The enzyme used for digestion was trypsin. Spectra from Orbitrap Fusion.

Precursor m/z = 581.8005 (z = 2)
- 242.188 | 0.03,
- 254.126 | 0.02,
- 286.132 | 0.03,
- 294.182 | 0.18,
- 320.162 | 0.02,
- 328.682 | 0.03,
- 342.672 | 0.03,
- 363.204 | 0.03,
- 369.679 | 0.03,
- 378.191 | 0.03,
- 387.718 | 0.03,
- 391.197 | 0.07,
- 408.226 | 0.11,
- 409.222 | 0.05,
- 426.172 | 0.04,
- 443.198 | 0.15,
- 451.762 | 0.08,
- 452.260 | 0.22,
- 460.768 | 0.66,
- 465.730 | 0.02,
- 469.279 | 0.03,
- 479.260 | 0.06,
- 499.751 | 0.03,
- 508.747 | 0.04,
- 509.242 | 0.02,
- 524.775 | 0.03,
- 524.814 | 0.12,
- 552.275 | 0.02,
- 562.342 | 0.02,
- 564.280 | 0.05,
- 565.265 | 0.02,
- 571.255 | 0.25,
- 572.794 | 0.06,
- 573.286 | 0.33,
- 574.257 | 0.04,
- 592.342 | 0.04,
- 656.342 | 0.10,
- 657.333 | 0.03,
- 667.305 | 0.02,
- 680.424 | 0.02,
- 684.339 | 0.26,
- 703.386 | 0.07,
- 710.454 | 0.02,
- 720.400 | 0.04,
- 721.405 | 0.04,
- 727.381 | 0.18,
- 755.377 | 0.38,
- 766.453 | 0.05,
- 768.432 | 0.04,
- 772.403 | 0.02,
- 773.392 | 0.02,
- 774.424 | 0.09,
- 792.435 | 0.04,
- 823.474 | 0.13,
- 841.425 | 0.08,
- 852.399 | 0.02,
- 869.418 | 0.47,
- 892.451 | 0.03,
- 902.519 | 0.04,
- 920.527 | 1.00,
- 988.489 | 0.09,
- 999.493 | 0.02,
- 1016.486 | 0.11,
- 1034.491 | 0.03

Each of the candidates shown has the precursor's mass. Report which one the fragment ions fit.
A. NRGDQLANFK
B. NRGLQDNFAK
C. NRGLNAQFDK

Candidate A: NRGDQLANFK. Matches (b and y ions) = 17 for A, 7 for B and 4 for C.

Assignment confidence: 99%
Identified fragments: {"y2": 294.18, "y3": 408.23, "y4": 479.26, "y5": 592.34, "y6": 720.40, "y8": 892.45, "y9 2+": 524.78, "b4": 443.20, "b5": 571.26, "b5 2+": 286.13, "b6": 684.34, "b6 2+": 342.67, "b7": 755.38, "b7 2+": 378.19, "b8": 869.42, "b9": 1016.49, "b9 2+": 508.75, "y3-NH3": 391.20, "b2-NH3": 254.13, "b4-NH3": 426.17, "b7-NH3 2+": 369.68, "b8-NH3": 852.40, "a6": 656.34, "a7": 727.38, "a8": 841.43, "a9": 988.49, "p-H2O 2+": 572.79, "p-NH3 2+": 573.29}